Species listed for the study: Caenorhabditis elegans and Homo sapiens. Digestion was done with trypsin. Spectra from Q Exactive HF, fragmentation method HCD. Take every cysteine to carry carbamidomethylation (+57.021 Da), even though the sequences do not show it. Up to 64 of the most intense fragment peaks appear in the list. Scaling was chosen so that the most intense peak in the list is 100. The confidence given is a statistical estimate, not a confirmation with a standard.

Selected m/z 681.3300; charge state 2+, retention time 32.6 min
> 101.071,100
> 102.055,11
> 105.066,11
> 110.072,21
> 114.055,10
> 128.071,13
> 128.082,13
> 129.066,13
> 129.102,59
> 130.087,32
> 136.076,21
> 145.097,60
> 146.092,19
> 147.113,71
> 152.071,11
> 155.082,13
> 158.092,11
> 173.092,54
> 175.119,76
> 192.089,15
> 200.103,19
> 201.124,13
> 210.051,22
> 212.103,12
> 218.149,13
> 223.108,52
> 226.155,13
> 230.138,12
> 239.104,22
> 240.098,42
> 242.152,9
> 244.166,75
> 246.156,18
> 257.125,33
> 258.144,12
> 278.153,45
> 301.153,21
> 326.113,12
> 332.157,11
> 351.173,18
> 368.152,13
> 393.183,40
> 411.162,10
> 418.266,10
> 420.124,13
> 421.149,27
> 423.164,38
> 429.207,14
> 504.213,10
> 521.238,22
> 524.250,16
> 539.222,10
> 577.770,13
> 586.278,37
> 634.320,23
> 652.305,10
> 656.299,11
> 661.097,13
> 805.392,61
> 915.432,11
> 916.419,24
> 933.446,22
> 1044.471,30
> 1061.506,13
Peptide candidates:
- TAQQQGNLQDMK | 99%
Mods: none
Elemental formula: C54H92N18O21S
Theoretical neutral mass: 1360.6405 Da
Cleavages seen: 9 of 11
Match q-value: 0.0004
Source protein: t-SNARE coiled-coil homology domain-containing protein (syx-7, O62236)
Position in protein: 146-157
Protein's organism: Caenorhabditis elegans
Termini: one end was not made by the enzyme
Order not fixed by the main ion series: T1-A2, G6-N7
Matched peaks: immonium Q at 101.07, y1-H2O at 129.10, y1-NH3 at 130.09, a2 at 145.10, y1 at 147.11, b2-H2O at 155.08, b2 at 173.09, y2 at 278.15, b3 at 301.15, y3 at 393.18, b4 at 429.21, y4-NH3 at 504.21, y4 at 521.24, y10-H2O²⁺ at 586.28, y5 at 634.32, y7 at 805.39, y8-H2O at 915.43, y8-NH3 at 916.42, y8 at 933.45, y9-NH3 at 1044.47, y9 at 1061.51